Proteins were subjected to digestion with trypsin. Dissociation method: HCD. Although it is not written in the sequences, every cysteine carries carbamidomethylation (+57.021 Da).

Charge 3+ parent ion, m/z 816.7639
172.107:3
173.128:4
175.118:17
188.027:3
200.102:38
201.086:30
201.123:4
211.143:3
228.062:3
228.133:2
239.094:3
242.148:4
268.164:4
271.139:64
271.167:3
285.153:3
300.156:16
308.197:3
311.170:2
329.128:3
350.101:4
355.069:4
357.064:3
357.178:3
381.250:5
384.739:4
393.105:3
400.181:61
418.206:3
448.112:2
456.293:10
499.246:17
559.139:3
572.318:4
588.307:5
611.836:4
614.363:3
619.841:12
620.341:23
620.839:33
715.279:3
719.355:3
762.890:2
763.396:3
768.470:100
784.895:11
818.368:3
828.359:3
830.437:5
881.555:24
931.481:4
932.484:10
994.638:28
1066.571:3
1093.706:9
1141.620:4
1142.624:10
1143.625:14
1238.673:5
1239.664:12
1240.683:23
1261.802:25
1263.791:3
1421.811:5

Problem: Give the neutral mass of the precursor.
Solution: Evaluating 3 × (m/z − 1.00728) gives 2447.270 Da.

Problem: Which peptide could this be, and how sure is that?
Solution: (carb)-GVAEVLQDGDCPAVLIPSKPLAR
Confidence: 0.90

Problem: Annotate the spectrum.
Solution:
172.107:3 a2
173.128:4 ?
175.118:17 y1
188.027:3 ?
200.102:38 b2
201.086:30 int(AE)
201.123:4 ?
211.143:3 int(IP)
228.062:3 ?
228.133:2 ?
239.094:3 ?
242.148:4 int(LQ)
268.164:4 int(PAV)
271.139:64 b3
271.167:3 ?
285.153:3 ?
300.156:16 int(VAE)
308.197:3 ?
311.170:2 ?
329.128:3 int(CPA)
350.101:4 ?
355.069:4 ?
357.064:3 ?
357.178:3 int(LQD)
381.250:5 int(PAVL)
384.739:4 y7++
393.105:3 ?
400.181:61 b4
418.206:3 ?
448.112:2 int(DGDC)
456.293:10 y4
499.246:17 b5
559.139:3 ?
572.318:4 ?
588.307:5 ?
611.836:4 ?
614.363:3 ?
619.841:12 ?
620.341:23 ?
620.839:33 ?
715.279:3 ?
719.355:3 ?
762.890:2 ?
763.396:3 ?
768.470:100 y7
784.895:11 ?
818.368:3 ?
828.359:3 ?
830.437:5 ?
881.555:24 y8
931.481:4 ?
932.484:10 ?
994.638:28 y9
1066.571:3 ?
1093.706:9 y10
1141.620:4 ?
1142.624:10 ?
1143.625:14 ?
1238.673:5 ?
1239.664:12 ?
1240.683:23 ?
1261.802:25 y12
1263.791:3 ?
1421.811:5 ?

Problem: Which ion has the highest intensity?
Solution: m/z 768.470 is labelled y7, which refers to the last 7 residues (PSKPLAR), charge 1+.